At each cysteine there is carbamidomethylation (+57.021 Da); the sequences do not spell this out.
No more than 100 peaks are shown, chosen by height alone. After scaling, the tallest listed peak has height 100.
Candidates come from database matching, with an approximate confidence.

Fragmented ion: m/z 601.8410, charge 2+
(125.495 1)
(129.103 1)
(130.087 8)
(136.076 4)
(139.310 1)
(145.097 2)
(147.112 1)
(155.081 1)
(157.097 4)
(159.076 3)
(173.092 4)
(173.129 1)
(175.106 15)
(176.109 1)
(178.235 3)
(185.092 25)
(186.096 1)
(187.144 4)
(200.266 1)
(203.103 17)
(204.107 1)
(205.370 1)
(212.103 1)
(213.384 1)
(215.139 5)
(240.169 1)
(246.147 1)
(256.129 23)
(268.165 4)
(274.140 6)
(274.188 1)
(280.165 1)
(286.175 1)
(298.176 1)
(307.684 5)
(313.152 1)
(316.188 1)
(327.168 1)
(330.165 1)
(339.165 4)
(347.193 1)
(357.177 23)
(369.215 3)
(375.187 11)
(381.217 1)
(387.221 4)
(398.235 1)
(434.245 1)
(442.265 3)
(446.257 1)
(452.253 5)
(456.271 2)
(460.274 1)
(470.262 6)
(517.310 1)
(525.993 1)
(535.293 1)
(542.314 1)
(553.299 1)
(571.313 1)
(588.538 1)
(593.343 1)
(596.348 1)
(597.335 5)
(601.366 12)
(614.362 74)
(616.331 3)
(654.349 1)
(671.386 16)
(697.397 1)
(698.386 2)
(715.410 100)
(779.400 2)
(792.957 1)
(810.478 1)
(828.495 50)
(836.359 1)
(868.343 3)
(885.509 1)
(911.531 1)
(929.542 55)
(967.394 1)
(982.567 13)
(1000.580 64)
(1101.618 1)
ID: TTATITPTQLR - 99%
Modifications: none
Chemical formula: C51H91N15O18
Monoisotopic mass: 1201.6667 Da
Mass error: +0.7 ppm
Matched intensity: 84%
Bonds covered: 7 of 10
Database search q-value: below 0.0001
Observed mass: 1201.667 Da
Interpreted peaks:
y4 517.310
y5 614.362
y5++ 307.684
y6 715.410
y7 828.495
y8 929.542
y9 1000.580
y10 1101.618
b2 203.103
b3 274.140
b4 375.187
y5-H2O 596.348
y5-NH3 597.335
y6-H2O 697.397
y6-NH3 698.386
y7-H2O 810.478
y8-H2O 911.531
y8-H2O++ 456.271
y9-H2O 982.567
y10-H2O++ 542.314
b2-H2O 185.092
b3-H2O 256.129
b4-H2O 357.177
b5-H2O 470.262
b6-H2O 571.313
a2 175.106
a3 246.147
a4 347.193
TA-CO internal 145.097
TA-H2O internal 155.081
TA internal 173.092
TI-CO internal 187.144
TI internal 215.139
ATI-H2O internal 268.165
ATI internal 286.175
TIT-H2O internal 298.176
TIT internal 316.188
PTQ internal 327.168
a2 M+1 176.109
b2-H2O M+1 186.096
b2 M+1 204.107

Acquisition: Organisms in this study: Spodoptera frugiperda and Trichoplusia ni. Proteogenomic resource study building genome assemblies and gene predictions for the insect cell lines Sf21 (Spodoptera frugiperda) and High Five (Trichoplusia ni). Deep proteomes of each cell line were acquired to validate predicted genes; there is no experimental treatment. Conditions of this sample: strain: High Five; material: cells; extract: tryptic peptides, high pH reversed-phase prefractionated; method: MaxQuant Andromeda peak list, HCD FTMS. Proteolysis: trypsin. Charge deconvolution was applied to those fragments whose charge was readable.